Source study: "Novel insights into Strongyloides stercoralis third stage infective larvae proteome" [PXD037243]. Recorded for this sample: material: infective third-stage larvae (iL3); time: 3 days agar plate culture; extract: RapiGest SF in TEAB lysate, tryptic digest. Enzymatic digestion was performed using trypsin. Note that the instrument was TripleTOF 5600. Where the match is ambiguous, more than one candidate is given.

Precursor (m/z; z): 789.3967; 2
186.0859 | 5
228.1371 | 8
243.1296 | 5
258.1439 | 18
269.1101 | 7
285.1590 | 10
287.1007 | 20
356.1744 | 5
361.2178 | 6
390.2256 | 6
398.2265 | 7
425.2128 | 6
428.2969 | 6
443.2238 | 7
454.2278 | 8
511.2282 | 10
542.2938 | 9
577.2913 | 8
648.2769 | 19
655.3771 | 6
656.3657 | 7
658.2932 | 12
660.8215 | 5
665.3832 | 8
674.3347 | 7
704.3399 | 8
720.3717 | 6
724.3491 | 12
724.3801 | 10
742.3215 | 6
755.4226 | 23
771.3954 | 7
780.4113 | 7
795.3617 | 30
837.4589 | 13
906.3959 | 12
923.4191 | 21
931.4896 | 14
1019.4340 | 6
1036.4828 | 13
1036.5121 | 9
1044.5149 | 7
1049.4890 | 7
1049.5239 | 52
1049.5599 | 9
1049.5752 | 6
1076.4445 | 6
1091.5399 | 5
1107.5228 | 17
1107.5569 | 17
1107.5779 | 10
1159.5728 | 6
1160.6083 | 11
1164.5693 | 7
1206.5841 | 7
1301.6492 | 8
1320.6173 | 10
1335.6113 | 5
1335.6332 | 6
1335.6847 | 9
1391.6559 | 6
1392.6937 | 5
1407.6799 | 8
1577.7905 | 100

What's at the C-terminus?
Lysine (K)

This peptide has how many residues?
Residues: 15.

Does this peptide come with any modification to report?
Negative.

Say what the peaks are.
648.2769 y6, 795.3617 y7, 923.4191 y8, 1036.4828 y9, 1107.5228 y10, 1206.5841 y11, 1320.6173 y12, 660.8215 y12^2+, 1391.6559 y13, 258.1439 b3, 542.2938 b6, 655.3771 b7, 906.3959 y8-17, 454.2278 b5-17

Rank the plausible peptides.
SVANVALQFGDDDVK (0.99)

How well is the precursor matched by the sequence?
The calculated m/z equals 789.3939; accordingly, the error equals +3.5 ppm.

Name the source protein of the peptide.
Proteasome subunit alpha type (A0A0K0E2A1), residues 115 to 129.

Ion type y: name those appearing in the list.
y6, y7, y8, y9, y10, y11, y12 and y13.

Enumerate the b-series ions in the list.
b3, b6 and b7.